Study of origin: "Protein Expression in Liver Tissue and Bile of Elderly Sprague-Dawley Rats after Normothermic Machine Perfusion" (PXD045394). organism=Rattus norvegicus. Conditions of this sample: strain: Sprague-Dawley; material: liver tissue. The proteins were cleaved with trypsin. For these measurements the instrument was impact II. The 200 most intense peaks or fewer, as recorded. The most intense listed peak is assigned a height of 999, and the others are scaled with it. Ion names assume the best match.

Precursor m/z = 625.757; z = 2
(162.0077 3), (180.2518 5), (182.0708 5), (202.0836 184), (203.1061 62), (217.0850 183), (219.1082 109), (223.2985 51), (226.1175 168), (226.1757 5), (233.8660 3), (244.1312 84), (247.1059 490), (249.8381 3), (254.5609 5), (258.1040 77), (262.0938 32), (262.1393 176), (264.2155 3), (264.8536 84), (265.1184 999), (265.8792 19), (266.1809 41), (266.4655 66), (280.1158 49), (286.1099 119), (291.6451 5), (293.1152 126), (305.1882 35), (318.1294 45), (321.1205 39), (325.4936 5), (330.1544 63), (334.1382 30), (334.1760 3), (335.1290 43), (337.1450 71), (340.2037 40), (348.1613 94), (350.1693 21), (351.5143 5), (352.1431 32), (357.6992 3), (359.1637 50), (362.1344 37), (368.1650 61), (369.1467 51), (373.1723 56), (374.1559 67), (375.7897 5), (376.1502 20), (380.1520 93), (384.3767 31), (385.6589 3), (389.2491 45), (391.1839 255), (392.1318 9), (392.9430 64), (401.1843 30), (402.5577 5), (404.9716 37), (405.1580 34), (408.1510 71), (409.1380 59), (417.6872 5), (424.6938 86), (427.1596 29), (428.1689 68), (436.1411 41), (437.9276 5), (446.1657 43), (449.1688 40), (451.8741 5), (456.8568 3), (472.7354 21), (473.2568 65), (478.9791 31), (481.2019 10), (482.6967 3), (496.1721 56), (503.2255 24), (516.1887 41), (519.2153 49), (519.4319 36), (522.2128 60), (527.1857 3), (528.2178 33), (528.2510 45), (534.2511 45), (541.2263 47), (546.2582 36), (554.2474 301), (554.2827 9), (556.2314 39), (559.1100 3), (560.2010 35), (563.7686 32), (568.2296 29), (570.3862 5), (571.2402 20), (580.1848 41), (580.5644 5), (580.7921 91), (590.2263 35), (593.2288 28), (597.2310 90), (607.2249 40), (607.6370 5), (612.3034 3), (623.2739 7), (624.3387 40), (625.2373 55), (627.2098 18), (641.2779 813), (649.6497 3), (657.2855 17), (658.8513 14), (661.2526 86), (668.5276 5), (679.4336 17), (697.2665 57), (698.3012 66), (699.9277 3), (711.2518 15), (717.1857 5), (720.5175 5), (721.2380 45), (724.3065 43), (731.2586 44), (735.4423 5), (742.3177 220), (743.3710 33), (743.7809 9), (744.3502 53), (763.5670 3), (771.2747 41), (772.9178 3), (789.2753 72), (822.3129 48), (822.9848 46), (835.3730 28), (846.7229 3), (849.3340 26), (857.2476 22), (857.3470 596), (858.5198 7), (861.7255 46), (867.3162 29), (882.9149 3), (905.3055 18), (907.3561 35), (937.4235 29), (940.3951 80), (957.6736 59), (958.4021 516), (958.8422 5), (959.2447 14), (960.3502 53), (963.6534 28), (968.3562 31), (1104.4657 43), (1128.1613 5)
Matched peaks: a2 265.1184; y5 641.2779; y7 857.3470; y8 958.4021; y4 554.2474; y3 391.1839; y6 742.3177; y2 262.1393; b2 293.1152; y2-H2O 244.1312; y8-H2O 940.3951; y3-NH3 374.1559; b6 697.2665; y3-H2O 373.1723; internal-TDT 318.1294; y6-H2O 724.3065; b3-H2O 376.1502; y5-H2O 623.2739
What it could be:
* EYTDTSYEDK 0.99
Molecular formula: C53H75N11O24 | Calculated mass: 1249.4986 Da | Matched intensity: 44% | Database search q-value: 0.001 | Cleavage: one end was not made by the enzyme | Order not fixed by the main ion series: E1-Y2, D9-K10